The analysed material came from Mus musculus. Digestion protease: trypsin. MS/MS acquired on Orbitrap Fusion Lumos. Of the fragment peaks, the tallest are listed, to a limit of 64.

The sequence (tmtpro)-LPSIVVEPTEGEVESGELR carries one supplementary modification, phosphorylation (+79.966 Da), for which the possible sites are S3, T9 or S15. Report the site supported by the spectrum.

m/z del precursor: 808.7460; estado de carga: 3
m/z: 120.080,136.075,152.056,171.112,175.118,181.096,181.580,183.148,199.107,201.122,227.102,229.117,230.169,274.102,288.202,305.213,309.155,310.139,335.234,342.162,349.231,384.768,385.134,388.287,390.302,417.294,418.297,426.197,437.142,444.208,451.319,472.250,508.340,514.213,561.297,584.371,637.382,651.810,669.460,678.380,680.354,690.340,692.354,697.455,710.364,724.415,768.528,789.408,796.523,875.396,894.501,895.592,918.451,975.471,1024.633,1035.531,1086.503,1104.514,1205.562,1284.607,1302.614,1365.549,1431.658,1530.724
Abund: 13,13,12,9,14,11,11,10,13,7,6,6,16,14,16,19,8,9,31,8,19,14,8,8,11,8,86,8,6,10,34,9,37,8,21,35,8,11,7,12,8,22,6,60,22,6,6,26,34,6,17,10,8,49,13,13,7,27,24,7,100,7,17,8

Placement on S3 fits y(11) at 1205.562, y(12) at 1302.614 and y(13) at 1431.658; placement on T9 does not. y(9) at 975.471, y(10) at 1104.514 and y(12) at 1302.614 can be explained by S3 but not by S15. S3 carries the modification: (tmtpro)-LPS(ph)IVVEPTEGEVESGELR.

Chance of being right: 99%
Fragment matches: 171.112: int PT-CO, 175.118: y(1), 181.096: int PT-H2O, 199.107: int PT, 201.122: int VE-CO, 227.102: int EP, 229.117: int VE, 274.102: int ESG, 288.202: y(2), 305.213: whole tag, 390.302: a(1), 418.297: b(1), 514.213: int PTEGE, 561.297: y(5), 584.371: b(3)-H3PO4, 651.810: y(12)²⁺, 690.340: y(6), 697.455: b(4)-H3PO4, 789.408: y(7), 796.523: b(5)-H3PO4, 894.501: b(5), 895.592: b(6)-H3PO4, 918.451: y(8), 975.471: y(9), 1024.633: b(7)-H3PO4, 1086.503: y(10)-H2O, 1104.514: y(10), 1205.562: y(11), 1284.607: y(12)-H2O, 1302.614: y(12), 1431.658: y(13), 1530.724: y(14)